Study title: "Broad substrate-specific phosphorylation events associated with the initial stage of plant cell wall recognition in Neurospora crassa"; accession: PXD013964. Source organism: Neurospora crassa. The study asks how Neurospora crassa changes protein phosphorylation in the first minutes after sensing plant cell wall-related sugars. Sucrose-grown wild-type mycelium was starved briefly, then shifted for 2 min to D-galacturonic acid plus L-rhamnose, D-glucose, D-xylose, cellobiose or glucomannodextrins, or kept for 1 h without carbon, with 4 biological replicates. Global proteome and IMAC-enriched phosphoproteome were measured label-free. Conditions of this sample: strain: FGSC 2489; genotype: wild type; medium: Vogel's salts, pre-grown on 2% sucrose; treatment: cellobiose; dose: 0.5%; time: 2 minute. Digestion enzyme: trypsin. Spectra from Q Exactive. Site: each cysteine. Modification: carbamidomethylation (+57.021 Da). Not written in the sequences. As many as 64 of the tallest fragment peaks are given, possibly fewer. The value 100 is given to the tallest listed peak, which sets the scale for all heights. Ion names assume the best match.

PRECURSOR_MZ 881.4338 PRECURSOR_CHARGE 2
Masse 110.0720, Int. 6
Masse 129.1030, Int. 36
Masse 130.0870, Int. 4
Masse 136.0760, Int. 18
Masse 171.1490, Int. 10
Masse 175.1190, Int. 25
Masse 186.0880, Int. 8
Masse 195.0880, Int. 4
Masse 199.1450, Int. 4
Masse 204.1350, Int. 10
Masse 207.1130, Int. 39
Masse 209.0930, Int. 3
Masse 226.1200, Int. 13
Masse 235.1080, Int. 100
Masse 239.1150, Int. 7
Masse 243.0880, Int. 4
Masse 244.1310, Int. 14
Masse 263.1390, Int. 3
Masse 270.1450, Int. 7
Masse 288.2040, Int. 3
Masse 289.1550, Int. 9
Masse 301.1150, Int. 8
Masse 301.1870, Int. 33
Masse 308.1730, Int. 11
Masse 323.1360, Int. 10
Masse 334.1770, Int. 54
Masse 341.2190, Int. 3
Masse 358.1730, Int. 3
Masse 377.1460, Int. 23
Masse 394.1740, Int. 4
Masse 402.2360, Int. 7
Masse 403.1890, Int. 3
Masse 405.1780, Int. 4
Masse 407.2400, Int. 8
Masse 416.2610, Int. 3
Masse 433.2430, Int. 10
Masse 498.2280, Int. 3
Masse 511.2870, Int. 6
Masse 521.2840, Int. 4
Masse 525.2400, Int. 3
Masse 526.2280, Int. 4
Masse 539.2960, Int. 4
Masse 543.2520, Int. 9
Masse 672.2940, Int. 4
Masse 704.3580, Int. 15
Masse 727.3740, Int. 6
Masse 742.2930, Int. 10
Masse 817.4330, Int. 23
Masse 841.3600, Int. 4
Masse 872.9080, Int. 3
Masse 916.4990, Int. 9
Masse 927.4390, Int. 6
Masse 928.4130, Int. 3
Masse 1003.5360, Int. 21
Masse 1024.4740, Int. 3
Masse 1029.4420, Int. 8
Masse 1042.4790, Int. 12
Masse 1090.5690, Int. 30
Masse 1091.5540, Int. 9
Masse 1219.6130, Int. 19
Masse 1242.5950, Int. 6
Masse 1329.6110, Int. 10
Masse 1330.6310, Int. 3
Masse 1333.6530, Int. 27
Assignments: 204.1350 [y2], 301.1870 [y3], 402.2360 [y4], 539.2960 [y5], 727.3740 [y7], 927.4390 [y9], 1042.4790 [y10], 1242.5950 [y12], 1329.6110 [y13], 235.1080 [b2], 334.1770 [b3], 433.2430 [b4], 129.1030 [y1-H2O], 130.0870 [y1-NH3], 521.2840 [y5-H2O], 1024.4740 [y10-H2O], 207.1130 [a2], 171.1490 [internal VV-CO], 199.1450 [internal VV], 239.1150 [internal TH], 263.1390 [internal YV], 110.0720 [immonium H], 136.0760 [immonium Y]
Ranking:
- AYVVSTVDEASTHTPGK, very strong
Molecular formula: C76H120N20O28
Monoisotopic mass: 1760.8581 Da
Precursor error: -2.9 ppm
From protein: rRNA biogenesis protein RRP5 (NCU06272, Q7SB69)
Likely interfering peptide: ANDKNESSVICQQLR/2 at m/z 881.43, with 175.1190 [y1], 186.0880 [b2], 288.2040 [y2], 301.1150 [b3], 416.2610 [y3], 543.2520 [b5], 672.2940 [b6], 817.4330 [y6], 916.4990 [y7], 1003.5360 [y8], 1090.5690 [y9], 1219.6130 [y10], 1333.6530 [y11]